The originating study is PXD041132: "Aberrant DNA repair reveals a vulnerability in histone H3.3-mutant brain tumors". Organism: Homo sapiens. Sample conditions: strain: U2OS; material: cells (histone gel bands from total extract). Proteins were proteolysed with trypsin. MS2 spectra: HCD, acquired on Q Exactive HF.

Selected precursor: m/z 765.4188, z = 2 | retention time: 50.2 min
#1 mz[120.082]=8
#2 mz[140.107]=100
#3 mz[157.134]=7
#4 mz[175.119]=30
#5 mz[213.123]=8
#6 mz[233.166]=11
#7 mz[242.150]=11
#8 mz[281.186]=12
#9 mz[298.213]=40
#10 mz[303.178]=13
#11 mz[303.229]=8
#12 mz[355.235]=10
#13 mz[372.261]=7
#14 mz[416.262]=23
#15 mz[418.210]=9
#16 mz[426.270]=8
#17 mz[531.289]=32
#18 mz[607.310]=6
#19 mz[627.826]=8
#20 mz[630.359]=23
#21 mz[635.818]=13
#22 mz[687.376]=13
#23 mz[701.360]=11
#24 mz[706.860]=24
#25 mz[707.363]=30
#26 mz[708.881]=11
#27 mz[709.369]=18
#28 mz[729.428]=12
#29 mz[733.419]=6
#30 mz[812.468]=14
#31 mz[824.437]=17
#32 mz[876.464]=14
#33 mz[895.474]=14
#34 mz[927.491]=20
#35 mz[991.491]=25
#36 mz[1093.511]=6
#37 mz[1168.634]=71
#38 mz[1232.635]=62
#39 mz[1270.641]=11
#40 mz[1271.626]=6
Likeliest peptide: LK[Propionyl]GK[Propionyl]DM[Oxidation]VVDIQR
Match confidence: 90%
Chemical formula: C66H116N18O21S
Matched intensity: 55%
Source protein: Nuclear migration protein nudC (NUDC, Q9Y266)
Organism: Homo sapiens
Residues whose order the peaks leave open: none
Interpreted peaks: 1168.634 = y10-CH4SO+; 1232.635 = y10+; 298.213 = b2+; 531.289 = y4+; 175.119 = y1+; 991.491 = y8+; 630.359 = y5+; 416.262 = y3+; 927.491 = y8-CH4SO+; 812.468 = y7-CH4SO+; 876.464 = y7+; 303.178 = y2+; 729.428 = y6+; 281.186 = b2-NH3+; 708.881 = y11++; 355.235 = b3+; 426.270 = internal K[Propionyl]GK[Propionyl]; 733.419 = prec-CH4SO++